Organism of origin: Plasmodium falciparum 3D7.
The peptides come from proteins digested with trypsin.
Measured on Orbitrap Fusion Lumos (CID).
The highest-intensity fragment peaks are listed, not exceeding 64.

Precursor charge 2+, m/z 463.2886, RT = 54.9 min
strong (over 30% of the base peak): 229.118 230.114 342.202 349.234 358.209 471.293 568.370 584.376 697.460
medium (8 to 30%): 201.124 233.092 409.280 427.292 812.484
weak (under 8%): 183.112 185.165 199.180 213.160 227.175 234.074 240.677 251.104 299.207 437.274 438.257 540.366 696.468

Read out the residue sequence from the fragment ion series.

Given a precursor m/z of 463.2886 and a charge of 2+, the neutral mass equals 924.563 Da.

y ions in order from the C-terminus, measured from water plus a proton (19.018):
y2 230.114: +211.096 = a gap (could be N + P, in either order)
y3 358.209: +128.095 = K
y4 471.293: +113.084 = L/I
y5 584.376: +113.083 = L/I
y6 697.460: +113.084 = L/I
y7 812.484: +115.024 = D
MH+ - last y ion: 113.09 = L/I

Stepping through the b ions from the N-terminus, beginning from a proton (1.007):
b2 229.118: +228.111 = a gap (could be D + L/I, or E + V, or M + P, in either order)
b3 342.202: +113.084 = L/I
b5 568.370: +226.168 = a mass that would fit L/I + L/I
b6 696.468: +128.098 = K
End of the b ladder to MH+ - H2O: 211.09 = a gap (could be N + P, in either order)

These singly charged ions give only part of the sequence: LDLLLK[gap 211.096]. Mass does not tell L from I, so L stands for either.

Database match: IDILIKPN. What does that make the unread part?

PN accounts for the 211.096 gap (calc. 211.096).
The whole peptide comes to 924.564 Da, against 924.563 measured.

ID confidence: 99%
Matched peaks:
- y5, 584.376
- y4, 471.293
- b3, 342.202
- y6, 697.460
- y3, 358.209
- y6^2+, 349.234
- b2, 229.118
- y2, 230.114
- b5, 568.370
- a2, 201.124
- y7, 812.484
- IL internal, 227.175
- b4-H2O, 437.274
- IL-CO internal, 199.180
- b6, 696.468